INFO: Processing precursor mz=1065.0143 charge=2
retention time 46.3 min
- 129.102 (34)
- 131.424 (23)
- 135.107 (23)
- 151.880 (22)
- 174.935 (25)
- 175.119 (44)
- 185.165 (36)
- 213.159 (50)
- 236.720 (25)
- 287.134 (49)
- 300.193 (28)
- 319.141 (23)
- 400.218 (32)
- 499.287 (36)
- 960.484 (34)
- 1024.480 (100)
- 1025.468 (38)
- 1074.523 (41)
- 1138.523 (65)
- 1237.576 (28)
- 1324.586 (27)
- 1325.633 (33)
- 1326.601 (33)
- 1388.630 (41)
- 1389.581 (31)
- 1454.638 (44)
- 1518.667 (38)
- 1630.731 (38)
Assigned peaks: {"y1": 175.119, "y8": 1024.480, "y9": 1138.523, "y11": 1388.630, "y13": 1630.731, "b2": 213.159, "b3": 300.193, "b5": 499.287, "y3-NH3": 400.218, "y8-CH4SO": 960.484, "y9-CH4SO": 1074.523, "a2": 185.165, "int SAQ": 287.134}
Sequences that fit:
- IVSAQLESYNPEAYM(ox)ELR (strong, 90%)
Elemental formula: C93H145N23O32S
Calculated monoisotopic mass: 2128.0147 Da
Cleavages seen: 7 of 17
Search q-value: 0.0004
Precursor neutral mass: 2128.014 Da

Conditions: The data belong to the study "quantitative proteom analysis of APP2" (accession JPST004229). In terms of species, the sample is from Arabidopsis thaliana. Protein digestion was performed with trypsin. Acquisition details: instrument Orbitrap Exploris 480, fragmentation HCD.